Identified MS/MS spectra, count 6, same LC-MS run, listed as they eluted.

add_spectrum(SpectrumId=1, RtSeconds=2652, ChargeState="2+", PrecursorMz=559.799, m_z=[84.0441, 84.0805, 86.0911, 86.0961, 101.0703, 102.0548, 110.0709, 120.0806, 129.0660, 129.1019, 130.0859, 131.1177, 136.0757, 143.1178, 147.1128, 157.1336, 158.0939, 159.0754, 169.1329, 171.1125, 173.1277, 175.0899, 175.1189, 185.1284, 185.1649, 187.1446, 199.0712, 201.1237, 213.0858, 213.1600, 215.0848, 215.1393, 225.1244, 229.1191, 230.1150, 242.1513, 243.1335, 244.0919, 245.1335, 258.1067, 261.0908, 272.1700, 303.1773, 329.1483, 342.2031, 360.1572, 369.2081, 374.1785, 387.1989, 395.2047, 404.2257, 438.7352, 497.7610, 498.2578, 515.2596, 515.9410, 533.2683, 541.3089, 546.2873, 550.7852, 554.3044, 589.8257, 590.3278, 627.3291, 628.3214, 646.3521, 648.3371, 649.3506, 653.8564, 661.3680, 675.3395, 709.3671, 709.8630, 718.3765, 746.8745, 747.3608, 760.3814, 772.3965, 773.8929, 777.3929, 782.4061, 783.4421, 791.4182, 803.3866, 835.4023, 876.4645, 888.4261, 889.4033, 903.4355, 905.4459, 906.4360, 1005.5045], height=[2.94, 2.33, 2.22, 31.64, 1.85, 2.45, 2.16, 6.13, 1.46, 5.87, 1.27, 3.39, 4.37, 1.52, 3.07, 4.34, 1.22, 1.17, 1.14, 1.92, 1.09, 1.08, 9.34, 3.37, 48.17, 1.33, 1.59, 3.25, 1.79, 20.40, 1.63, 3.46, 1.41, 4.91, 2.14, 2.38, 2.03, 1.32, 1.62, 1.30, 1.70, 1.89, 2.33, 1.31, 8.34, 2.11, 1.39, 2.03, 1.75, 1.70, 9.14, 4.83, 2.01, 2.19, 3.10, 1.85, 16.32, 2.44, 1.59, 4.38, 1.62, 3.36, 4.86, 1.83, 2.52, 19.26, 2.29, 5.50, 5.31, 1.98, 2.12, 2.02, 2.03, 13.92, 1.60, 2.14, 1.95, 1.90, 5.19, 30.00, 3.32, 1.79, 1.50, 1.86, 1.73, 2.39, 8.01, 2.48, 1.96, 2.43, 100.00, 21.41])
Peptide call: IVEMLETQR (almost certain)
Peak labels:
m/z 175.1189: y1
m/z 303.1773: y2
m/z 404.2257: y3
m/z 533.2683: y4
m/z 646.3521: y5
m/z 777.3929: y6
m/z 906.4360: y7
m/z 1005.5045: y8
m/z 213.1600: b2
m/z 342.2031: b3
m/z 158.0939: y1-NH3
m/z 387.1989: y3-NH3
m/z 515.2596: y4-H2O
m/z 888.4261: y7-H2O
m/z 889.4033: y7-NH3
m/z 185.1649: a2
m/z 201.1237: internal VE-CO
m/z 215.1393: internal LE-CO
m/z 225.1244: internal LE-H2O
m/z 229.1191: internal VE
m/z 230.1150: internal TQ
m/z 243.1335: internal LE
m/z 245.1335: internal ML
m/z 261.0908: internal EM
m/z 360.1572: internal VEM
m/z 84.0441: immonium E-H2O
m/z 86.0961: immonium L/I
m/z 101.0703: immonium Q
m/z 102.0548: immonium E

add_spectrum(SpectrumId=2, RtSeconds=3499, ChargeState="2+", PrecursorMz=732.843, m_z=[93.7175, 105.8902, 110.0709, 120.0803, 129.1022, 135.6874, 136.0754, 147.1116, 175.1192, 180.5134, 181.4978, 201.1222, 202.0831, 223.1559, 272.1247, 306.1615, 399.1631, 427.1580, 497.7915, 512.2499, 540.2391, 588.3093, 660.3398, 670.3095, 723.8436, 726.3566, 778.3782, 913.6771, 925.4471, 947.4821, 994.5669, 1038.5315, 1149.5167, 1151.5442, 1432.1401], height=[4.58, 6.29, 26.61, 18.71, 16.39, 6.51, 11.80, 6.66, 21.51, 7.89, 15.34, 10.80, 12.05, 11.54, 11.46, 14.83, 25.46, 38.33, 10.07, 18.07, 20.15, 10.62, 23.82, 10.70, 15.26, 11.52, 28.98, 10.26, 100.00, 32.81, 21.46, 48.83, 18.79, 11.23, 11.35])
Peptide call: SSDHIFTIEEMR (highly likely)
Peak labels:
m/z 175.1192: y1
m/z 306.1615: y2
m/z 778.3782: y6
m/z 925.4471: y7
m/z 1038.5315: y8
m/z 427.1580: b4
m/z 540.2391: b5
m/z 399.1631: a4
m/z 512.2499: a5
m/z 723.8436: precursor-H2O++
m/z 110.0709: immonium H
m/z 120.0803: immonium F

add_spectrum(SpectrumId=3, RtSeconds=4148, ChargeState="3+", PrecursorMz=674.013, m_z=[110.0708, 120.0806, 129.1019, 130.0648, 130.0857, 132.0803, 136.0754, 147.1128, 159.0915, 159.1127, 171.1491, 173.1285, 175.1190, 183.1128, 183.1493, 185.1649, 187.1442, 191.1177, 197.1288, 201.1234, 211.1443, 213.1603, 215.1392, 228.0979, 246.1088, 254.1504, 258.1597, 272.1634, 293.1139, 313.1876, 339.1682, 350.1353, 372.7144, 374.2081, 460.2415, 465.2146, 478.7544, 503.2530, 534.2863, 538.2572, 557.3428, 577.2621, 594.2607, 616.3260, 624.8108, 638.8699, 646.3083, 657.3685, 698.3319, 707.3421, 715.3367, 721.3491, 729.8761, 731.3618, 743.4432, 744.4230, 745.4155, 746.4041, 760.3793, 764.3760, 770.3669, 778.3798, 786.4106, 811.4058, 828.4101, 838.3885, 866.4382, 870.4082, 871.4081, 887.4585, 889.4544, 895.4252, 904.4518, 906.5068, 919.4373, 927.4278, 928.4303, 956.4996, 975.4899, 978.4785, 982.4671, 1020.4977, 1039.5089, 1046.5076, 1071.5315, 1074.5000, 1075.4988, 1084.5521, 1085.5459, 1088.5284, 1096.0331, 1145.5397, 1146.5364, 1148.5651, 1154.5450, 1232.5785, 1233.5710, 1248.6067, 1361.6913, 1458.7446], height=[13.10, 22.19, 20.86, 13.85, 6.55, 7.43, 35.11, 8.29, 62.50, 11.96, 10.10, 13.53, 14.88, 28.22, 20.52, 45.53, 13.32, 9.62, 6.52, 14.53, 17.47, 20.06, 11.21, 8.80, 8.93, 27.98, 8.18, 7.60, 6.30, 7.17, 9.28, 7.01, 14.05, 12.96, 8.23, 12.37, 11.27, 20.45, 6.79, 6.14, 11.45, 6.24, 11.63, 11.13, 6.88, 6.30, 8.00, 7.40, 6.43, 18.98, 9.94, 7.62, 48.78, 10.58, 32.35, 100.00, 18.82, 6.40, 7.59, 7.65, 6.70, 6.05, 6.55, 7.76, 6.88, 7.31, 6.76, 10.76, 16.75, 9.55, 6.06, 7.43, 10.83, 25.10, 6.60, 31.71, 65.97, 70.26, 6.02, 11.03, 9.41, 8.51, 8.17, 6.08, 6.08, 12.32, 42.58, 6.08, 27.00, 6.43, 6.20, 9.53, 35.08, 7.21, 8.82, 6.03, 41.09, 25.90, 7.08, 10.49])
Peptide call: VIEGYPLYEPDPALC[Carbamidomethyl]RK (almost certain)
Peak labels:
m/z 147.1128: y1
m/z 744.4230: y6
m/z 372.7144: y6++
m/z 956.4996: y8
m/z 478.7544: y8++
m/z 1085.5459: y9
m/z 1248.6067: y10
m/z 624.8108: y10++
m/z 1361.6913: y11
m/z 1458.7446: y12
m/z 729.8761: y12++
m/z 811.4058: y13++
m/z 213.1603: b2
m/z 129.1019: y1-H2O
m/z 130.0857: y1-NH3
m/z 185.1649: a2
m/z 350.1353: internal EGY
m/z 374.2081: internal YPL
m/z 503.2530: internal PLYE
m/z 715.3367: internal PLYEPD
m/z 136.0754: immonium Y

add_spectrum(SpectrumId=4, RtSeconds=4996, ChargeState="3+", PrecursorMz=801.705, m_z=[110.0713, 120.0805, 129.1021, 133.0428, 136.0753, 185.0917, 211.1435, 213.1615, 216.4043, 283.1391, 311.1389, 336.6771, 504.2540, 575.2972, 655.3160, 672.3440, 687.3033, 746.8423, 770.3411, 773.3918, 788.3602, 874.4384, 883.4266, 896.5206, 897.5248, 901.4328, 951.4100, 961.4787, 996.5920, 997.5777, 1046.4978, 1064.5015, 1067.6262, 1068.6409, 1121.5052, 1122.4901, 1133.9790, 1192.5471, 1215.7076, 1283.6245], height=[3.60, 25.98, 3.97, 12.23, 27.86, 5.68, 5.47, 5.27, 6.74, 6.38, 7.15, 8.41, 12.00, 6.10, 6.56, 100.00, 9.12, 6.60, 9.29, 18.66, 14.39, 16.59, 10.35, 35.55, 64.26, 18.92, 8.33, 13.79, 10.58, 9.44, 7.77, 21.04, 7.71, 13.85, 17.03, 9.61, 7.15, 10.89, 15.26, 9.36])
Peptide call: LPEMTDTIYFAC[Carbamidomethyl]STTPASGANR (almost certain)
Peak labels:
m/z 504.2540: y5
m/z 575.2972: y6
m/z 672.3440: y7
m/z 336.6771: y7++
m/z 773.3918: y8
m/z 874.4384: y9
m/z 961.4787: y10
m/z 1121.5052: y11
m/z 1192.5471: y12
m/z 211.1435: b2
m/z 687.3033: b6
m/z 788.3602: b7
m/z 901.4328: b8
m/z 1064.5015: b9
m/z 655.3160: y7-NH3
m/z 770.3411: b7-H2O
m/z 883.4266: b8-H2O
m/z 1046.4978: b9-H2O
m/z 311.1389: internal YF
m/z 120.0805: immonium F
m/z 133.0428: immonium C(cam)
m/z 136.0753: immonium Y

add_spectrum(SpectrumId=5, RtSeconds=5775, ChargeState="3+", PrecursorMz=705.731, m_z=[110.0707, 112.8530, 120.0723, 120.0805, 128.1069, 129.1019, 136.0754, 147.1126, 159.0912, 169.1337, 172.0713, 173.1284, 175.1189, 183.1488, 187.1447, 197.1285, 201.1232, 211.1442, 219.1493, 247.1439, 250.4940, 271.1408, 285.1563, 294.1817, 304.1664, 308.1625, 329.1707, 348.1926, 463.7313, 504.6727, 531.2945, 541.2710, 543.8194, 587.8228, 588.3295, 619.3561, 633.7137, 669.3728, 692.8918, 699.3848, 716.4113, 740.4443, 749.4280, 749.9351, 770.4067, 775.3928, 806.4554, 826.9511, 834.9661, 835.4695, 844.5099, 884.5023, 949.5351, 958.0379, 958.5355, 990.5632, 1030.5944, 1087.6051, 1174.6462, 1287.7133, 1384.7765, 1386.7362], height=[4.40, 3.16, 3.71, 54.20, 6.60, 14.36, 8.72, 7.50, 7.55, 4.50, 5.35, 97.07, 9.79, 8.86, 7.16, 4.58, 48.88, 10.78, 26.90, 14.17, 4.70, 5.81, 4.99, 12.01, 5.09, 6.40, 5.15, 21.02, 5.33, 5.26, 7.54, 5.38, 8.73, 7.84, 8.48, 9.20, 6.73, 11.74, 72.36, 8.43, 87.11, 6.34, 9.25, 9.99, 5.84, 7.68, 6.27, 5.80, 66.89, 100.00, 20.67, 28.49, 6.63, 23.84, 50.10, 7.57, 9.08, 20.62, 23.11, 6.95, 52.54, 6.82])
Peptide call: TVFVGNLPLSGWKPPALYR (almost certain)
Peak labels:
m/z 175.1189: y1
m/z 619.3561: y5
m/z 716.4113: y6
m/z 844.5099: y7
m/z 1030.5944: y8
m/z 1087.6051: y9
m/z 1174.6462: y10
m/z 587.8228: y10++
m/z 1287.7133: y11
m/z 1384.7765: y12
m/z 692.8918: y12++
m/z 749.4280: y13++
m/z 806.4554: y14++
m/z 834.9661: y15++
m/z 884.5023: y16++
m/z 958.0379: y17++
m/z 201.1232: b2
m/z 348.1926: b3
m/z 699.3848: y6-NH3
m/z 173.1284: a2
m/z 172.0713: internal GN
m/z 183.1488: internal LP-CO
m/z 211.1442: internal LP
m/z 219.1493: internal VF-CO
m/z 247.1439: internal VF
m/z 271.1408: internal VGN
m/z 285.1563: internal GNL
m/z 304.1664: internal FVG
m/z 669.3728: internal PLSGWK
m/z 120.0805: immonium F
m/z 136.0754: immonium Y
m/z 159.0912: immonium W
m/z 588.3295: y10++ isotope
m/z 749.9351: y13++ isotope
m/z 835.4695: y15++ isotope
m/z 958.5355: y17++ isotope

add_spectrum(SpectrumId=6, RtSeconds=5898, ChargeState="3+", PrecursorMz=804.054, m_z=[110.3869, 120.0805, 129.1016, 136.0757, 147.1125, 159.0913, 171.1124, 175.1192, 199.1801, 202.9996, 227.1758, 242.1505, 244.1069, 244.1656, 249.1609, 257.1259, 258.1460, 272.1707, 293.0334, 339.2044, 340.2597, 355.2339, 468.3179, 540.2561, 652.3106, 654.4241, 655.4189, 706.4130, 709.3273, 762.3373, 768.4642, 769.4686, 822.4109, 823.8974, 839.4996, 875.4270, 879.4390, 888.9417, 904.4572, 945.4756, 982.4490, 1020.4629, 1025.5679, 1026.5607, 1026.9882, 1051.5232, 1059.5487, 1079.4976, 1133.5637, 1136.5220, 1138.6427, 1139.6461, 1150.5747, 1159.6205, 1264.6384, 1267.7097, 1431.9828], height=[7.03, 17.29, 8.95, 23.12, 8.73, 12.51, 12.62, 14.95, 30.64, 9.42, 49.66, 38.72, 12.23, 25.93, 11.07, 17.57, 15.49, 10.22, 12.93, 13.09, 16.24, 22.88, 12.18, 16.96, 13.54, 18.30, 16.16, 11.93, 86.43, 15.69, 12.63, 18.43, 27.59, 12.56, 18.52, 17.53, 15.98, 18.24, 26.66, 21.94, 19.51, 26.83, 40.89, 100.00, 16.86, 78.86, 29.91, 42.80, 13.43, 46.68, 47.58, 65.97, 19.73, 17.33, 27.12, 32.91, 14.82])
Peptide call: TAGQAFADLLASQGPC[Carbamidomethyl]LGGADSFR (highly likely)
Peak labels:
m/z 175.1192: y1
m/z 652.3106: y6
m/z 709.3273: y7
m/z 822.4109: y8
m/z 982.4490: y9
m/z 1079.4976: y10
m/z 540.2561: y10++
m/z 1136.5220: y11
m/z 1026.9882: y20++
m/z 762.3373: b8
m/z 875.4270: b9
m/z 1059.5487: b11
m/z 257.1259: internal AGQ
m/z 120.0805: immonium F

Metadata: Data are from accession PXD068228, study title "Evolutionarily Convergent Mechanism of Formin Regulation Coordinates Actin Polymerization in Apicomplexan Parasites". Sample origin: Toxoplasma gondii ME49. The digest was prepared with trypsin. Instrument | Orbitrap Eclipse.